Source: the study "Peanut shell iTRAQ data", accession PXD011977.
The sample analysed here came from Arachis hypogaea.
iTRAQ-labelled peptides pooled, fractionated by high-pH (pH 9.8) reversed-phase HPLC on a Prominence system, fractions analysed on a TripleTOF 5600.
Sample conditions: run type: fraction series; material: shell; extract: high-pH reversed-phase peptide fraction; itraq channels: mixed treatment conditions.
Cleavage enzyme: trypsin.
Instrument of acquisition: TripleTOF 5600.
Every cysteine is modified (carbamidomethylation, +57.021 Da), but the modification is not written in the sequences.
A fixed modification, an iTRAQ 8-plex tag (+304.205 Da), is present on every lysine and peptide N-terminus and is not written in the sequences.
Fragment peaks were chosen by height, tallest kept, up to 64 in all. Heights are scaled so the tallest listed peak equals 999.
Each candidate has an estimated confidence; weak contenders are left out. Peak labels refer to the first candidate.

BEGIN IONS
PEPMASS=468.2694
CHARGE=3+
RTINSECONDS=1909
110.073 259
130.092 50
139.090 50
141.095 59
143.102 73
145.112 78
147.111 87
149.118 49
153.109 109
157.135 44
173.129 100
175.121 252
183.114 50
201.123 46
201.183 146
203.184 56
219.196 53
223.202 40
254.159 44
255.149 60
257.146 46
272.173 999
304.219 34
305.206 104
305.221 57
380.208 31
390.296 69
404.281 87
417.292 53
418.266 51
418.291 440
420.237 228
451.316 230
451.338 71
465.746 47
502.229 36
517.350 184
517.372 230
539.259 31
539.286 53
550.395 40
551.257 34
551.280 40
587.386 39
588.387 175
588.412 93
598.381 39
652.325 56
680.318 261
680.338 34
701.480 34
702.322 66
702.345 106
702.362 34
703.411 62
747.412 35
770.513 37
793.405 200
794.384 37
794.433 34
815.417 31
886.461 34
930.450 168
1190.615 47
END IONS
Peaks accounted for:
* 175.121 = y1
* 272.173 = y2
* 502.229 = y4
* 702.345 = y6
* 815.417 = y7
* 886.461 = y8
* 418.291 = b1
* 517.372 = b2
* 588.412 = b3
* 701.480 = b4
* 255.149 = y2-NH3
* 770.513 = b5-H2O
* 390.296 = a1
Possible identities:
#1 IVAISLDDPR: 0.99
Molecular formula: C55[13C]7H107N16[15N]O19
Monoisotopic mass: 1401.8134 Da
Mass error: -19.3 ppm
Explained intensity: 37%
Bonds covered: 7 of 9
Precursor neutral mass: 1401.786 Da